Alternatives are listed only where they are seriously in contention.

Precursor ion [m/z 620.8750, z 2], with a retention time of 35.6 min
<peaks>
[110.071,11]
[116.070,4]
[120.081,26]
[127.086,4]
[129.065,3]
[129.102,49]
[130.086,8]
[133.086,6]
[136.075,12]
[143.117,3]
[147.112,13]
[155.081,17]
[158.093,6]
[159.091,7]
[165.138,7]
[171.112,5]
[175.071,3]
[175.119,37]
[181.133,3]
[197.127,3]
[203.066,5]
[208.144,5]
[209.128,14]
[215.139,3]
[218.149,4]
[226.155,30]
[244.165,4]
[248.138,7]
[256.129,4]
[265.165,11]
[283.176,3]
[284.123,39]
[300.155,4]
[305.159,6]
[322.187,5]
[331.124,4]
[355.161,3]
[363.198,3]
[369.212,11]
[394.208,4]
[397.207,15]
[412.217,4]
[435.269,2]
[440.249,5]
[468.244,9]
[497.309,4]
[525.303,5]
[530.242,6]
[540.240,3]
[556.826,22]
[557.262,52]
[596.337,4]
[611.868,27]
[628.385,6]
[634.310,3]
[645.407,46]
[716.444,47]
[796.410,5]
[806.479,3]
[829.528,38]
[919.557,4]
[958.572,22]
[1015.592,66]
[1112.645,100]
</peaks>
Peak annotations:
ion	m/z
y1	175.119
y2	322.187
y3	435.269
y5	645.407
y6	716.444
y7	829.528
y8	958.572
y9	1015.592
y10	1112.645
y10^2	556.826
b2	226.155
b3	283.176
b4	412.217
b5	525.303
b6	596.337
b8	806.479
b9	919.557
y1-17	158.093
y2-17	305.159
y5-17	628.385
b2-18	208.144
b2-17	209.128
b3-18	265.165
b4-18	394.208
a5	497.309
precursor-18^2	611.868
internal PG-28	127.086
internal PG	155.081
internal PGE	284.123
internal GEI	300.155
internal PGEI	397.207
internal PGEIA	468.244
imm F	120.081
Possible identities: {"KPGEIAPLLFR": "99%"}
Calculated monoisotopic mass: 1239.7339 Da | Explained intensity: 71% | Bond coverage: 9 of 10 | Source protein: Osteoclast-associated immunoglobulin-like receptor (OSCAR, Q8IYS5) | Position in protein: 66-76 | Residues whose order the peaks leave open: P7-L8

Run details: The material is from Homo sapiens. Recorded for this sample: material: urine; clinical group: healthy; extract: protein fraction (ultrafiltration retentate, digested); fraction: fraction 6; method: LC-MS/MS, Q Exactive. Note that fragmentation was by HCD.